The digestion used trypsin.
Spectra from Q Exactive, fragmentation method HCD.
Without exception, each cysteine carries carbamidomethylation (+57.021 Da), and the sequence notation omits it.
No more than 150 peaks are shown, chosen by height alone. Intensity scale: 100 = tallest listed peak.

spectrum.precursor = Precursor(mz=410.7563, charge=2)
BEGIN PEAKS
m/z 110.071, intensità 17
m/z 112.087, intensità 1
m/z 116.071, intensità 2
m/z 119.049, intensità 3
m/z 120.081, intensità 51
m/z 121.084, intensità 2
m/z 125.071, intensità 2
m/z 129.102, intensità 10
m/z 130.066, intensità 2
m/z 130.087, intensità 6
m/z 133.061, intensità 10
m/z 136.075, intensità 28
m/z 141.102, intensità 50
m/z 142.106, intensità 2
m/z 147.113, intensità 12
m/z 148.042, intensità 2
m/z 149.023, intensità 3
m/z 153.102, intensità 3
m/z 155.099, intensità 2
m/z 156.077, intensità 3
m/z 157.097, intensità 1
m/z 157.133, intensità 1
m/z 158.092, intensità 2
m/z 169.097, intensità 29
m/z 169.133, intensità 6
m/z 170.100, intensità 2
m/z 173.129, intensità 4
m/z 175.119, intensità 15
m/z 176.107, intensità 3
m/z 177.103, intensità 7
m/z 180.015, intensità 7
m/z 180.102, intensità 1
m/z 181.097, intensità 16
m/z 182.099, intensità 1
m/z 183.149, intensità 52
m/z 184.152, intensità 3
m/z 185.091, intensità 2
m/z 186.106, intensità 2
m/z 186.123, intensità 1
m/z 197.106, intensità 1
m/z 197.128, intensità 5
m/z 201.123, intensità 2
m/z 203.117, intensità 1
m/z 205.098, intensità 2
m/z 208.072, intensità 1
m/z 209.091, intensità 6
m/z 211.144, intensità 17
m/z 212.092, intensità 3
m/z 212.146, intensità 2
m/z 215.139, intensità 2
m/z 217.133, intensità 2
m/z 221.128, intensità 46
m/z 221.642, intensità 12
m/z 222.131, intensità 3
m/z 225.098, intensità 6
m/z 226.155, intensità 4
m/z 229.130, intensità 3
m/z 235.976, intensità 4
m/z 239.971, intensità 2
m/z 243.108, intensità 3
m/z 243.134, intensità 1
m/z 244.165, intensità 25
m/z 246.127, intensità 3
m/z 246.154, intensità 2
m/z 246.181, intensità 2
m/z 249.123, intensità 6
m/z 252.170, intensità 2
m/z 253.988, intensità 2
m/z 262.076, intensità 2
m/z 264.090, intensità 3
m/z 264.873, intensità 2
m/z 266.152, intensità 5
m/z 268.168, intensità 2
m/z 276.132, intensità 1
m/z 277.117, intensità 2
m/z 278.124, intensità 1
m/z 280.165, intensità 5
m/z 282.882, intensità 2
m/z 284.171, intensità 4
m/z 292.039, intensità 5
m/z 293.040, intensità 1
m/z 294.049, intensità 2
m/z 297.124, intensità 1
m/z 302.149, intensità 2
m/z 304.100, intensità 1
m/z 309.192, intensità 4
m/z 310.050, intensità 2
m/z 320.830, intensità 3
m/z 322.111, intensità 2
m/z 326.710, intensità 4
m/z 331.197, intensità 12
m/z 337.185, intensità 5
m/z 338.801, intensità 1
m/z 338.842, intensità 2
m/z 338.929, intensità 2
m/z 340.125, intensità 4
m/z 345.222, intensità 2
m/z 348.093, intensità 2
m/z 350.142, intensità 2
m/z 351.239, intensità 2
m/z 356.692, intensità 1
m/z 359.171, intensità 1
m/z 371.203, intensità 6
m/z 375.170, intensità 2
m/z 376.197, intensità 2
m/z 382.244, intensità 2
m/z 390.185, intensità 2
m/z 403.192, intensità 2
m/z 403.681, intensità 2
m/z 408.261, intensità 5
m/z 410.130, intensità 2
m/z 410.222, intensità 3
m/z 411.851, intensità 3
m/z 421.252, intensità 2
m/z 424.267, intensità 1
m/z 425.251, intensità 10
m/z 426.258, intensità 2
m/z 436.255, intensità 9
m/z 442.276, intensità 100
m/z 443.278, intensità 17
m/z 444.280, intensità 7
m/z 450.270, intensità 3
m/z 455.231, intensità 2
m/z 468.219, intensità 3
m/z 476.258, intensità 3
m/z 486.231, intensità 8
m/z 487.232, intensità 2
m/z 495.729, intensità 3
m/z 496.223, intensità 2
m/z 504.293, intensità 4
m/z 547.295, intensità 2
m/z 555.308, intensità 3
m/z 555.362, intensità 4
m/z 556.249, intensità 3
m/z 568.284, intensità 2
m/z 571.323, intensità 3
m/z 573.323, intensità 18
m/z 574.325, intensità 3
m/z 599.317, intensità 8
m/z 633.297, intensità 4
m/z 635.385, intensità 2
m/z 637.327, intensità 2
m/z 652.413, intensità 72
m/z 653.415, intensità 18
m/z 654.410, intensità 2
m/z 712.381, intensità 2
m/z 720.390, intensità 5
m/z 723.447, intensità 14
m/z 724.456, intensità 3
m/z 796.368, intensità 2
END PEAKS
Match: PAPIPVAR [0.99]
PTMs: none | Elemental formula: C38H65N11O9 | Calculated monoisotopic mass: 819.4967 Da | Mass error: +1.7 ppm | Explained intensity: 38% | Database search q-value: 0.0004 | Precursor neutral mass: 819.498 Da | Residues the ladder does not order: none
Peak annotations: 175.119: y1; 246.154: y2; 345.222: y3; 442.276: y4; 221.642: y4++; 555.362: y5; 652.413: y6; 326.710: y6++; 723.447: y7; 169.097: b2; 266.152: b3; 158.092: y1-NH3; 229.130: y2-NH3; 424.267: y4-H2O; 425.251: y4-NH3; 635.385: y6-NH3; 141.102: a2; 112.087: immonium R-NH3; 142.106: a2 isotope; 170.100: b2 isotope; 426.258: y4-NH3 isotope; 443.278: y4 isotope; 444.280: y4 2nd isotope; 653.415: y6 isotope; 724.456: y7 isotope